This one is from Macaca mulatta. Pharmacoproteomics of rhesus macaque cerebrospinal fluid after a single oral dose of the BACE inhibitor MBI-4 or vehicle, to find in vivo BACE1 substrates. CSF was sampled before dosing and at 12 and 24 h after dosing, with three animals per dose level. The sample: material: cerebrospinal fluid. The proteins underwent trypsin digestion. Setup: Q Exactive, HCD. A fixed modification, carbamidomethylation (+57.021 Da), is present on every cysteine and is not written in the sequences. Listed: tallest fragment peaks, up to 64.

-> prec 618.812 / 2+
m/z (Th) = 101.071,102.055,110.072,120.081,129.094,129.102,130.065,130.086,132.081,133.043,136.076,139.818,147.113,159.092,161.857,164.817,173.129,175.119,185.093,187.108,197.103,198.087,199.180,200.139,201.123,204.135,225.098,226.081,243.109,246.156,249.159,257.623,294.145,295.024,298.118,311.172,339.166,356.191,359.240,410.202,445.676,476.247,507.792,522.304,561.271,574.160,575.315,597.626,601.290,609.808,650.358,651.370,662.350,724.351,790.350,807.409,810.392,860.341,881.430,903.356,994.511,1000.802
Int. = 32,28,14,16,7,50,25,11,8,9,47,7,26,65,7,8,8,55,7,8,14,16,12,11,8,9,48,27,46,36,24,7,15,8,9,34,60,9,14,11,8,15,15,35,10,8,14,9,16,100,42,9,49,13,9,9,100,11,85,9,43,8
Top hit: QNLACQYLAR (secure, 99%)
Modified residues: only the fixed ones
Formula: C52H85N17O16S
Monoisotopic mass: 1235.6081 Da
Share of listed intensity explained: 55%
Bond coverage: 8 of 9
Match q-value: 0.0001
Neutral mass: 1235.609 Da
Order not shown by the fragments: Q1-N2
Annotated peaks:
  175.119 y(1)
  246.156 y(2)
  359.240 y(3)
  522.304 y(4)
  650.358 y(5)
  810.392 y(6)
  881.430 y(7)
  994.511 y(8)
  243.109 b(2)
  356.191 b(3)
  225.098 b(2)-H2O
  226.081 b(2)-NH3
  339.166 b(3)-NH3
  410.202 b(4)-NH3
  101.071 a(1)
  609.808 prec-H2O^2+
  476.247 int. QYLA
  133.043 imm(C(cam))
  136.076 imm(Y)